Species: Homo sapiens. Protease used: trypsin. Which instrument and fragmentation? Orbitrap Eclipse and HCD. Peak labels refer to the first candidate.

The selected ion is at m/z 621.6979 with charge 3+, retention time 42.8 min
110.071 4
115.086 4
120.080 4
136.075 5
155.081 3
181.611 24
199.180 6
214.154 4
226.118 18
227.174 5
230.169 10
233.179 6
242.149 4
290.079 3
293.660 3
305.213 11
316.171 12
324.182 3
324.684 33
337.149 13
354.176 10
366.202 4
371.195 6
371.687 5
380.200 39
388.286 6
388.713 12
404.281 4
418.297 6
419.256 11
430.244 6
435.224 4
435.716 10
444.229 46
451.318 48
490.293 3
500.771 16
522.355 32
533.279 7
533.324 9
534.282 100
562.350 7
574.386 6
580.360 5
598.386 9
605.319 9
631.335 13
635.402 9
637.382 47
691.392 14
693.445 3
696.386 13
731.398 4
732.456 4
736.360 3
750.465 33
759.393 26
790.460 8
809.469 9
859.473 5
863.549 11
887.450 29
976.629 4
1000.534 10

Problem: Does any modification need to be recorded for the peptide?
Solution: Yes, a TMTpro tag on the N-terminus and a TMTpro tag on K11.

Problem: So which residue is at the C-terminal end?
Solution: K, that is, lysine.

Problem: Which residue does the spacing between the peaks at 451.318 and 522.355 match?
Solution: Between the peaks lies a gap of 71.037, matching alanine (A), for which the residue mass is 71.037.

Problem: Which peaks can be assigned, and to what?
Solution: 451.318: y1 +K[TMTpro], 522.355: y2 +A, 637.382: y3 +D, 750.465: y4 +L, 863.549: y5 +L, 976.629: y6 +L, 419.256: b1 +[TMTpro]-N, 534.282: b2 +D, 631.335: b3 +P, 759.393: b4 +Q, 887.450: b5 +Q, 1000.534: b6 +L, 732.456: y4-H2O, 731.398: a4, 199.180: int(LL-CO), 214.154: int(QL-CO), 226.118: int(PQ), 227.174: int(LL), 242.149: int(QL), 354.176: int(PQQ), 305.213: whole tag

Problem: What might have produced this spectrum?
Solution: [TMTpro]-NDPQQLLLDAK[TMTpro]
How sure: very strong

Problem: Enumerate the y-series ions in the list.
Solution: y1, y2, y3, y4, y5 and y6.

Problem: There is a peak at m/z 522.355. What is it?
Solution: The ion observed at m/z 522.355 is y2. It represents the last 2 residues (AK), charge 1+.